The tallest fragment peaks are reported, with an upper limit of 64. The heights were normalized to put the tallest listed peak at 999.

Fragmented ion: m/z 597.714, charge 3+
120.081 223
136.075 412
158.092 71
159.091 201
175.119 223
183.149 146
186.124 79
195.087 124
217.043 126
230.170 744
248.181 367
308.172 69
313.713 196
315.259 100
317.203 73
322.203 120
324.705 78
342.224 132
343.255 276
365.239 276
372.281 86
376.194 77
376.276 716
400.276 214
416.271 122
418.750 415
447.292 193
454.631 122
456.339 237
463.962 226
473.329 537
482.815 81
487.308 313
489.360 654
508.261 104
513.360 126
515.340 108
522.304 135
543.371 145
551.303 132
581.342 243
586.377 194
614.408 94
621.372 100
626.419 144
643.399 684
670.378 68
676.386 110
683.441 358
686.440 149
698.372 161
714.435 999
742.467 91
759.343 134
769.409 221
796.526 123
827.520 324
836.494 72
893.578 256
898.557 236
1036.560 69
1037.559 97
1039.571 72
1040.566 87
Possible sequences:
  (tmt)-SVAVGALAPLGHLK(tmt) - secure, 99%
PTMs: a TMT 6/10/11-plex tag on the N-terminus and a TMT 6/10/11-plex tag on K14
Molecular formula: C77[13C]8H145N19[15N]2O20
Theoretical neutral mass: 1790.1184 Da
Cleavages seen: 13 of 13
Fragment annotation: 195.087 -> internal GH | 230.170 -> intact tag | 308.172 -> internal LGH | 313.713 -> y3^2 | 317.203 -> b1 | 342.224 -> y4^2 | 376.276 -> y1 | 416.271 -> b2 | 447.292 -> y6^2 | 482.815 -> y7^2 | 487.308 -> b3 | 489.360 -> y2 | 586.377 -> b4 | 626.419 -> y3 | 643.399 -> b5 | 683.441 -> y4 | 686.440 -> a6 | 714.435 -> b6 | 796.526 -> y5 | 827.520 -> b7 | 893.578 -> y6 | 898.557 -> b8

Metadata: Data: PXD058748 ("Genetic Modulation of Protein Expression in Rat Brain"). Sample species: Rattus norvegicus. Sample conditions: material: whole brain. The peptides come from proteins digested with trypsin. Instrument = Orbitrap Fusion; fragmentation = HCD.